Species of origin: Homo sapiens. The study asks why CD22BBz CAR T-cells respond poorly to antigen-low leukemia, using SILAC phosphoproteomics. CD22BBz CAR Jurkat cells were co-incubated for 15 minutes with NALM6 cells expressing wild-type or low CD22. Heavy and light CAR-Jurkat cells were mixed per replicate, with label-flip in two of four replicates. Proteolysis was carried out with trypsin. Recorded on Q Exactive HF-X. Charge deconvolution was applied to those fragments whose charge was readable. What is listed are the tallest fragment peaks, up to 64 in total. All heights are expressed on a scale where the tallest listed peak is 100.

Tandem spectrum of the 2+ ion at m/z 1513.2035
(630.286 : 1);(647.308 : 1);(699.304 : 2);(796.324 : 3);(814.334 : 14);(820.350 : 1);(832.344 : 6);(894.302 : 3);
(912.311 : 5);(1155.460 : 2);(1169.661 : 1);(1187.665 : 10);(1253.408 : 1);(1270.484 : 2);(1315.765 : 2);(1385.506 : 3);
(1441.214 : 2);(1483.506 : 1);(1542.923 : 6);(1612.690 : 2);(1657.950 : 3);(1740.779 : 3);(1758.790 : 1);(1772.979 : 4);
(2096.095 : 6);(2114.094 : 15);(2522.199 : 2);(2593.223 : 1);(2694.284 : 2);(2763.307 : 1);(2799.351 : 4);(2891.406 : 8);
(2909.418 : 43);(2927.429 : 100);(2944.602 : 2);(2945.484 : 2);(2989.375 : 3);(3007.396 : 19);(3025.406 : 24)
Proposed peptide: ESRQES(+79.97)DPEDDDVKKPALQSSVVATSK (80%); else ES(+79.97)RQESDPEDDDVKKPALQSSVVATSK (10%)
The doubt is over which residue is modified.
Precursor neutral mass: 3024.392 Da
What each peak is (best match):
  3025.406 precursor
  2114.094 y20
  814.334 b7-H3PO4
  1187.665 y12
  2096.095 y20-H2O
  1542.923 y15
  912.311 b7
  1772.979 y17
  894.302 b7-H2O
  1385.506 b12-H3PO4
  1657.950 y16
  1740.779 b15-H3PO4
  2522.199 b23-H3PO4
  1155.460 b10-H3PO4
  1315.765 y13
  1270.484 b11-H3PO4
  2694.284 b25-H3PO4
  699.304 b6-H3PO4
  2593.223 b24-H3PO4
  1169.661 y12-H2O
  630.286 b5